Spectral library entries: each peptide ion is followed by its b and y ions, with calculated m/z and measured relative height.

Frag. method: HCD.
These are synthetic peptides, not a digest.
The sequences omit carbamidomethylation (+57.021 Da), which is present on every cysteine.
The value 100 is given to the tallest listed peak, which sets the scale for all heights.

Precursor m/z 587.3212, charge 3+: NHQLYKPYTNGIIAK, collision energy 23
147.11	17	y1
218.15	18	y2
252.11	93	b2
331.23	6	y3
380.17	15	b3
392.71	5	b6++
441.24	11	b7++
488.78	91	y9++
493.25	25	b4
522.77	7	b8++
552.82	17	y10++
573.29	4	b9++
615.38	9	y6
634.36	15	y11++
656.32	47	b5
658.82	10	b11++
690.90	37	y12++
715.36	19	b12++
716.43	19	y7
754.93	100	y13++
771.91	13	b13++
784.41	22	b6
807.43	11	b14++
879.49	11	y8
976.55	43	y9

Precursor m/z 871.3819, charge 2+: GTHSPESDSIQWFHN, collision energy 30
133.06	2	y1
270.12	100	y2
296.14	85	b3
383.17	67	b4
417.19	28	y3
506.22	2	b10++
603.27	21	y4
609.26	4	b6
680.30	3	y11++
696.29	6	b7
731.33	11	y5
792.35	2	y13++
811.32	7	b8

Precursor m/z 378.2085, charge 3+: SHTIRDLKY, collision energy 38
182.08	46	y1
225.10	100	b2
298.17	4	b5++
310.18	8	y2
326.15	11	b3
355.68	27	b6++
412.22	4	b7++
454.76	2	y7++
523.29	2	y8++
595.33	3	b5
694.39	4	y5
710.36	14	b6
807.47	2	y6
823.44	1	b7
908.52	3	y7

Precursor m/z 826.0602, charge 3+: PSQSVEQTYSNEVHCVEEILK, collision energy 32
147.11	86	y1
185.09	54	b2
260.20	90	y2
313.15	62	b3
373.28	33	y3
400.18	44	b4
514.27	47	y8++
628.29	24	b6
631.37	23	y5
728.86	22	y12++
810.39	24	y13++
860.91	59	y14++
890.47	65	y7
924.94	32	y15++
989.46	49	y16++
1027.52	100	y8
1039.00	25	y17++
1082.52	71	y18++
1126.59	34	y9
1190.06	34	y20++
1456.71	36	y12

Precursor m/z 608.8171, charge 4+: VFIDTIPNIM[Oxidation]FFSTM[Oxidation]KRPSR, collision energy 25
175.12	1	y1
180.11	1	y3++
215.14	2	y5+++
247.14	51	b2
360.23	6	b3
375.87	1	y9+++
424.89	2	y10+++
473.90	3	y11+++
475.26	4	b4
489.76	4	y8++
511.60	9	y12+++
549.61	1	y13+++
563.30	10	y9++
576.30	9	b5
581.96	98	y14+++
619.66	13	y15+++
636.83	23	y10++
653.34	2	y16+++
689.39	7	b6
691.68	11	y17+++
692.02	16	b17+++
710.35	20	y11++
724.37	7	b18+++
729.37	21	y18+++
766.89	4	y12++
778.40	2	y19+++
823.91	4	y13++
872.44	100	y14++
900.48	3	b8
928.98	4	y15++
979.50	8	y16++
1013.57	1	b9
1037.02	6	y17++
1037.53	8	b17++

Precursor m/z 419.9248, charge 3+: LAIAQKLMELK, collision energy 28
147.11	30	y1
185.13	50	b2
260.20	33	y2
389.24	6	y3
445.26	8	y7++
480.78	72	y8++
520.28	17	y4
537.32	100	y9++
572.84	96	y10++
633.36	22	y5
761.46	19	y6
889.52	11	y7
960.55	28	y8

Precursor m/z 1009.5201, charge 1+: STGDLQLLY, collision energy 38
182.08	4	y1
189.09	48	b2
246.11	8	b3
295.17	8	y2
361.14	100	b4
474.22	50	b5
602.28	21	b6
715.36	9	b7

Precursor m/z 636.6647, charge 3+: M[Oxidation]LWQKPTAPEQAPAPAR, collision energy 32
172.11	2	y3++
175.12	11	y1
256.15	11	y5++
261.13	12	b2
343.21	15	y3
400.71	2	b6++
414.25	6	y4
447.21	16	b3
468.75	11	y9++
511.30	100	y5
575.26	8	b4
582.34	31	y6
603.32	5	y12++
667.36	6	y13++
699.35	3	b12++
703.36	4	b5
710.39	24	y7
824.43	5	y15++
839.44	8	y8
901.46	2	b7
936.49	17	y9
972.50	11	b8
1007.53	2	y10
1108.57	2	y11
1198.59	3	b10
1205.63	11	y12

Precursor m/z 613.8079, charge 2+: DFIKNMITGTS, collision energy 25
106.05	7	y1
207.10	77	y2
263.10	100	b2
264.12	23	y3
365.17	54	y4
375.19	5	b6++
376.19	35	b3
431.73	5	b7++
478.25	16	y5
482.25	28	b8++
482.76	16	y9++
504.28	10	b4
510.76	8	b9++
561.29	31	b10++
609.29	3	y6
618.32	17	b5
723.33	6	y7
749.37	59	b6
851.43	53	y8
862.45	96	b7
963.50	50	b8
964.51	64	y9
1020.52	53	b9
1121.57	6	b10